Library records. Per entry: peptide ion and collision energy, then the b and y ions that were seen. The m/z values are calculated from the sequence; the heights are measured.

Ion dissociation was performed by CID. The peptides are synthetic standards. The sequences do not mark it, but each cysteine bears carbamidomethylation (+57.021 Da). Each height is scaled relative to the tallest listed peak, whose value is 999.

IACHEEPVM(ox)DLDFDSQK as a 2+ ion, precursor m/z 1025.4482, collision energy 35
[
345.159(19) <b3+>
362.203(179) <y3+>
477.230(84) <y4+>
482.218(60) <b4+>
542.234(8) <b9++>
599.747(6) <b10++>
607.274(13) <y10++>
611.261(319) <b5+>
624.299(405) <y5+>
655.800(32) <y11++>
656.289(21) <b11++>
713.802(21) <b12++>
720.322(5) <y12++>
739.326(177) <y6+>
740.303(983) <b6+>
784.843(7) <y13++>
837.356(20) <b7+>
844.850(78) <b14++>
852.410(338) <y7+>
853.372(436) <y14++>
888.366(28) <b15++>
933.388(321) <y15++>
936.424(219) <b8+>
952.396(58) <b16++>
967.437(149) <y8+>
968.906(95) <y16++>
1083.460(106) <b9+>
1114.472(123) <y9+>
1198.487(241) <b10+>
1213.541(24) <y10+>
1310.593(999) <y11+>
1311.571(732) <b11+>
1426.598(346) <b12+>
1439.636(238) <y12+>
1568.678(208) <y13+>
1573.666(107) <b13+>
1705.737(37) <y14+>
1775.725(32) <b15+>
1903.784(5) <b16+>
]

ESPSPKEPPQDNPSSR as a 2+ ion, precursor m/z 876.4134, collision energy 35
[
262.151(1) <y2+>
349.183(2) <y3+>
426.709(1) <b8++>
446.236(52) <y4+>
475.235(2) <b9++>
498.219(2) <b5+>
499.239(23) <y9++>
539.264(38) <b10++>
560.279(359) <y5+>
563.760(2) <y10++>
626.314(21) <b6+>
627.807(7) <y11++>
653.799(1) <b12++>
675.306(23) <y6+>
676.334(195) <y12++>
702.326(13) <b13++>
755.357(97) <b7+>
768.376(186) <y14++>
789.358(1) <b15++>
803.364(27) <y7+>
811.892(205) <y15++>
852.410(20) <b8+>
900.417(32) <y8+>
949.463(2) <b9+>
997.470(999) <y9+>
1077.521(5) <b10+>
1126.512(82) <y10+>
1192.548(122) <b11+>
1254.607(9) <y11+>
1306.591(15) <b12+>
1351.660(33) <y12+>
1403.644(3) <b13+>
1438.692(4) <y13+>
1535.745(4) <y14+>
1577.708(1) <b15+>
]

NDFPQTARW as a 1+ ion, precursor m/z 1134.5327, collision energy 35
[
361.198(1) <y2+>
377.146(1) <b3+>
432.235(5) <y3+>
474.198(1) <b4+>
533.283(4) <y4+>
602.257(1) <b5+>
661.342(3) <y5+>
703.305(2) <b6+>
758.394(32) <y6+>
774.342(4) <b7+>
905.463(999) <y7+>
930.443(27) <b8+>
1020.490(5) <y8+>
]

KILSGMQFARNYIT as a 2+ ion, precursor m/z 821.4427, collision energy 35
[
233.150(1) <y2+>
242.186(2) <b2+>
355.270(7) <b3+>
396.213(1) <y3+>
442.302(5) <b4+>
453.249(1) <b8++>
499.324(6) <b5+>
506.764(1) <y8++>
510.256(2) <y4+>
566.818(5) <b10++>
572.284(1) <y9++>
623.840(19) <b11++>
630.364(18) <b6+>
644.311(1) <y11++>
666.357(34) <y5+>
700.853(2) <y12++>
705.372(246) <b12++>
737.394(32) <y6+>
757.395(4) <y13++>
758.423(42) <b7+>
761.914(999) <b13++>
884.462(36) <y7+>
905.491(17) <b8+>
976.528(22) <b9+>
1012.521(30) <y8+>
1132.630(20) <b10+>
1143.562(16) <y9+>
1200.583(37) <y10+>
1246.672(7) <b11+>
1287.615(62) <y11+>
1400.699(56) <y12+>
1409.736(6) <b12+>
1513.783(21) <y13+>
1522.820(2) <b13+>
]

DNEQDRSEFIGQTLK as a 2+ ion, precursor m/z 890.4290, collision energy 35
[
260.197(6) <y2+>
359.120(9) <b3+>
361.245(40) <y3+>
423.173(2) <b7++>
468.263(1) <y8++>
487.178(12) <b4+>
489.303(16) <y4+>
546.325(155) <y5+>
561.228(14) <b9++>
589.830(142) <y10++>
602.205(24) <b5+>
617.770(28) <b10++>
646.281(12) <b11++>
647.344(13) <y11++>
659.409(66) <y6+>
711.373(104) <y12++>
758.306(45) <b6+>
760.834(40) <b13++>
775.894(46) <y13++>
806.477(116) <y7+>
817.376(17) <b14++>
832.916(999) <y14++>
845.338(35) <b7+>
935.520(13) <y8+>
974.381(163) <b8+>
1022.552(44) <y9+>
1121.449(158) <b9+>
1178.653(125) <y10+>
1234.533(411) <b10+>
1291.555(89) <b11+>
1293.680(13) <y11+>
1419.614(127) <b12+>
1421.738(6) <y12+>
1520.661(79) <b13+>
1550.781(2) <y13+>
1633.745(96) <b14+>
]

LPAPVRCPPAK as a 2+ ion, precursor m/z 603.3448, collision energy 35
[
211.144(63) <b2+>
218.150(7) <y2+>
282.181(57) <b3+>
315.203(34) <y3+>
317.705(4) <b6++>
379.234(7) <b4+>
397.721(22) <b7++>
412.255(118) <y4+>
414.231(3) <y7++>
446.247(57) <b8++>
462.758(451) <y8++>
478.302(17) <b5+>
494.773(67) <b9++>
498.276(273) <y9++>
530.292(121) <b10++>
546.803(999) <y10++>
572.286(90) <y5+>
634.404(68) <b6+>
728.387(52) <y6+>
794.434(145) <b7+>
827.456(24) <y7+>
891.487(41) <b8+>
924.508(351) <y8+>
988.540(7) <b9+>
995.545(185) <y9+>
1059.577(180) <b10+>
1092.598(30) <y10+>
]